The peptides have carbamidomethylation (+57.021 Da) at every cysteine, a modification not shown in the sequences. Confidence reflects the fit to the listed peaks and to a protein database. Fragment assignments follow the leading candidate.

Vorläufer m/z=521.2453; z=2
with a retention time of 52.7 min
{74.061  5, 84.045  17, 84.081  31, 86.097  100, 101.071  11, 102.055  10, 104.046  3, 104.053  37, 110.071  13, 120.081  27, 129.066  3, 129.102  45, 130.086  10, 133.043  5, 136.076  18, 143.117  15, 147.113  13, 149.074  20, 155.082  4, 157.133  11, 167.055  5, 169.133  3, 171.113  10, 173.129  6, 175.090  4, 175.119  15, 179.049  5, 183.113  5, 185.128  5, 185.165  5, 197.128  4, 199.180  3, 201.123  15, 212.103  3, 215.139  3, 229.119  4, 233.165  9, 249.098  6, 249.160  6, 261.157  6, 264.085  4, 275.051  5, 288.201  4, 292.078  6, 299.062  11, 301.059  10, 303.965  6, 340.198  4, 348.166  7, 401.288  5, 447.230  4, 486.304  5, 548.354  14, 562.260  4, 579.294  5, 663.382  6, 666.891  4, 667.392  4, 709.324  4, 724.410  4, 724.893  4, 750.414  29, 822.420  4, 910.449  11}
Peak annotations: y1 (175.119) | y2 (288.201) | y3 (401.288) | y4 (548.354) | y5 (663.382) | y6 (750.414) | y7 (910.449) | b2 (292.078) | a2 (264.085) | immonium L/I (86.097) | immonium M (104.053) | immonium F (120.081) | immonium C(cam) (133.043)
Peptide: MCSDFLIR
Estimated confidence: 0.99
Modified residues: only the fixed ones
Chemical formula: C44H72N12O13S2
Theoretical neutral mass: 1040.4783 Da
Intensity explained: 38%
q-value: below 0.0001
Protein match: Kelch-like protein 31 (Klhl31, Q8BWA5)
Position in protein: 158-165
Protein's organism: Mus musculus
Precursor neutral mass: 1040.476 Da
Residues whose order the peaks leave open: none

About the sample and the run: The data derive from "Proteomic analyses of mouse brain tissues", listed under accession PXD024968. Sample organism: Mus musculus. The peptides result from digestion with trypsin. Instrument used: Q Exactive HF. Fragmentation used: HCD.